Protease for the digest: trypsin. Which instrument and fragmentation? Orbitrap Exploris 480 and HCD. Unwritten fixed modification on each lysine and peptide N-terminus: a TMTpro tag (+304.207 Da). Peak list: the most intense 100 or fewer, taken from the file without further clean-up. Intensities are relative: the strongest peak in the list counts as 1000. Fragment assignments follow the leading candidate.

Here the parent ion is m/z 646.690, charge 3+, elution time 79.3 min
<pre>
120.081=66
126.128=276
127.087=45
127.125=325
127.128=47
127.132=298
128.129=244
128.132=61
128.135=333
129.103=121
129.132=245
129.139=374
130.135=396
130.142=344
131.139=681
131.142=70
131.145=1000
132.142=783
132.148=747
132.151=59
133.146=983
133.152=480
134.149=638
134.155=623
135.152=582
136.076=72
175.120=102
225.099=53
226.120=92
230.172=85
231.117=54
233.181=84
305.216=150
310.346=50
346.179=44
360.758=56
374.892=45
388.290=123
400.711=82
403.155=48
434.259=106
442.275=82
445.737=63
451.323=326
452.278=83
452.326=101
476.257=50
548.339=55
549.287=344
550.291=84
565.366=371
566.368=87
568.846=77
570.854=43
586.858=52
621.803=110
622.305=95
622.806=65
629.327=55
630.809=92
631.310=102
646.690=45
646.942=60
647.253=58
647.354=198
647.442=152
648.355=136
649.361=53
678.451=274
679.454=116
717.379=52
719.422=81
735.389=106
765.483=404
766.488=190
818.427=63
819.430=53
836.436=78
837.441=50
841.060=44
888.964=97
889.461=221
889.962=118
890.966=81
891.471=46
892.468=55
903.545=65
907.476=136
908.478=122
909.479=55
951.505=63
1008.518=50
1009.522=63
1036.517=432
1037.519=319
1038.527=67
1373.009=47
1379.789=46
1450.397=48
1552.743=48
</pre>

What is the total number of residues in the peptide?
Residues: 12.

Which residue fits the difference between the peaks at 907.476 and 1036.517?
A gap of 129.041 fits glutamate (E), residue mass 129.043.

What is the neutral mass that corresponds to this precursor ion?
Mass (neutral) 1937.048 Da, computed as (m/z − 1.00728) × 3.

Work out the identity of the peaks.
131.15 -> tag reporter; 133.15 -> tag reporter; 132.14 -> tag reporter; 132.15 -> tag reporter; 131.14 -> tag reporter; 134.15 -> tag reporter; 134.16 -> tag reporter; 135.15 -> tag reporter; 133.15 -> tag reporter; 1036.52 -> b7; 765.48 -> y4; 130.14 -> tag reporter; 129.14 -> tag reporter; 565.37 -> y2; 549.29 -> b2; 130.14 -> tag reporter; 128.14 -> tag reporter; 451.32 -> y1; 127.13 -> tag reporter; 1037.52 -> b7 M+1; 127.13 -> tag reporter; 126.13 -> tag reporter; 678.45 -> y3; 129.13 -> tag reporter; 128.13 -> tag reporter; 889.46 -> b6-H2O; 766.49 -> y4 M+1; 305.22 -> intact tag; 907.48 -> b6; 908.48 -> b6 M+1; 679.45 -> y3 M+1; 621.80 -> b9-H2O^2; 434.26 -> b1; 735.39 -> b4; 631.31 -> b9^2 M+1; 452.33 -> y1 M+1; 622.31 -> b9-H2O^2 M+1; 630.81 -> b9^2; 566.37 -> y2 M+1; 550.29 -> b2 M+1; 836.44 -> b5; 131.14 -> tag reporter; 1038.53 -> b7 M+2; 622.81 -> b9-H2O^2 M+2; 818.43 -> b5-H2O; 1009.52 -> a7 M+1; 128.13 -> tag reporter; 132.15 -> tag reporter; 909.48 -> b6 M+2; 548.34 -> y2-NH3; 225.10 -> int. HS; 819.43 -> b5-H2O M+1; 717.38 -> b4-H2O; 1008.52 -> a7; 837.44 -> b5 M+1; 127.13 -> tag reporter; 646.69 -> precursor^3

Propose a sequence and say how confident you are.
EDVSTAEHSLNK, secure

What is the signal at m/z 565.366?
Peak at m/z 565.366, assigned y2: the last 2 residues (NK), charge 1+.